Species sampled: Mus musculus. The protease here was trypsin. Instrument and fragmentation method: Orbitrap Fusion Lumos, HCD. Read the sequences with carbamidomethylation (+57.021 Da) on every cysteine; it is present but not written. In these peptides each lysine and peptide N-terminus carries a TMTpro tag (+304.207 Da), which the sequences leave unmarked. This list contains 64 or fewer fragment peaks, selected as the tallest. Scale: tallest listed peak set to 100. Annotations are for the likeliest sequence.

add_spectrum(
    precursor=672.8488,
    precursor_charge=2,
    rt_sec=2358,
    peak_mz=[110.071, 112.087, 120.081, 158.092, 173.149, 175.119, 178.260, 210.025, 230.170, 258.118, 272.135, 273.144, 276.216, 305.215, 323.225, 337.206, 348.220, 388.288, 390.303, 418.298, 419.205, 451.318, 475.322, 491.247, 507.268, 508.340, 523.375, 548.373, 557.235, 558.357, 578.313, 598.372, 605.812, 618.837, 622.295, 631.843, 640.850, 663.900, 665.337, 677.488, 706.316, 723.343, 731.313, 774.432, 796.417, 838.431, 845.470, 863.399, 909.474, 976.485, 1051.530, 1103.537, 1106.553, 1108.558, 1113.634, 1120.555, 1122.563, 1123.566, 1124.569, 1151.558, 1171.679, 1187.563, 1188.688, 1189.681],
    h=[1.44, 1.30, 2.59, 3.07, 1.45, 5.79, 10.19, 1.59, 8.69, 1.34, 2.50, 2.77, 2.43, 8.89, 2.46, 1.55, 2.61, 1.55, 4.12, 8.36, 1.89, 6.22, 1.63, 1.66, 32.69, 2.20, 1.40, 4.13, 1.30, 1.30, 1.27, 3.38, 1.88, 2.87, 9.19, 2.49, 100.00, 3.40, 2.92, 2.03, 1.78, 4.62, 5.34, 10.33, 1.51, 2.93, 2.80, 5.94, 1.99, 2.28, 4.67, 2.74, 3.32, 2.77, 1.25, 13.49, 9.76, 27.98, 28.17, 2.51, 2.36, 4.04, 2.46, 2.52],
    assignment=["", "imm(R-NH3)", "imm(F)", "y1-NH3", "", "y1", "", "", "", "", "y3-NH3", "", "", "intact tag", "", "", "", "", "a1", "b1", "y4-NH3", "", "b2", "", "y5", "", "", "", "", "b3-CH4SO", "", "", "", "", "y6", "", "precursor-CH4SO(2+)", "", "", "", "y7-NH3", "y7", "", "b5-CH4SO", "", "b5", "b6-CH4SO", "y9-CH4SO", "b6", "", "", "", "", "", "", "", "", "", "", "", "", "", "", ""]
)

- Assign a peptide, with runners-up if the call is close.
  1. LGM[Oxidation]TDAFGGR | 99%

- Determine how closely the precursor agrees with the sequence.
  The calculated value is m/z 672.8487, and the resulting error is +0.2 ppm.

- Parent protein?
  Serpin B6 (Serpinb6, Q60854), residues 291 to 300; it is shared, with other genes numbering 1.

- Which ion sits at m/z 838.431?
  It is b5 at m/z 838.431: the first 5 residues (LGMTD), charge 1+.